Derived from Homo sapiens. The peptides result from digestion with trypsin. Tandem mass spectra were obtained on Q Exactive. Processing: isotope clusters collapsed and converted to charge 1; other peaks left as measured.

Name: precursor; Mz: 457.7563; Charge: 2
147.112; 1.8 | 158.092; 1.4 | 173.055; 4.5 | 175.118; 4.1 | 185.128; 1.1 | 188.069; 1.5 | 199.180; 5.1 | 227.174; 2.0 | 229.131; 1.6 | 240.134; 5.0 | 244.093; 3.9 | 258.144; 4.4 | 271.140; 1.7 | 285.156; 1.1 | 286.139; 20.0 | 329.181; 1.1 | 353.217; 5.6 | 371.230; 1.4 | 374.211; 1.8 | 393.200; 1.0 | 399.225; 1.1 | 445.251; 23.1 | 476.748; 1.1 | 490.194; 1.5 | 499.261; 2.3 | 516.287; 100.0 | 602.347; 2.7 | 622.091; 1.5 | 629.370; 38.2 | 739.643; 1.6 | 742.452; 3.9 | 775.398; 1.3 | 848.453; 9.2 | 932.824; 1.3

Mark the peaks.
y1 +R (175.118) | y3 +QA (374.211) | y4 +A (445.251) | y5 +A (516.287) | y6 +I (629.370) | y7 +L (742.452) | b2 +GD (173.055) | b3 +L (286.139) | b4 +I (399.225) | y1-NH3 (158.092) | y2-NH3 (229.131) | y5-NH3 (499.261) | a3 (258.144) | a4 (371.230) | internal IA (185.128) | internal LI-CO (199.180) | internal LI (227.174) | internal AAQ (271.140)

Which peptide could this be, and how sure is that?
- GDLIAAQAR - 99%

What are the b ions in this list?
b2, b3 and b4.

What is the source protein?
Prelamin-A/C (LMNA, P02545), residues 125 to 133.

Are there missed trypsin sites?
Missed sites: 0.

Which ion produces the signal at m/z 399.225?
That's b4 at m/z 399.225, in other words the first 4 residues (GDLI), charge 1+.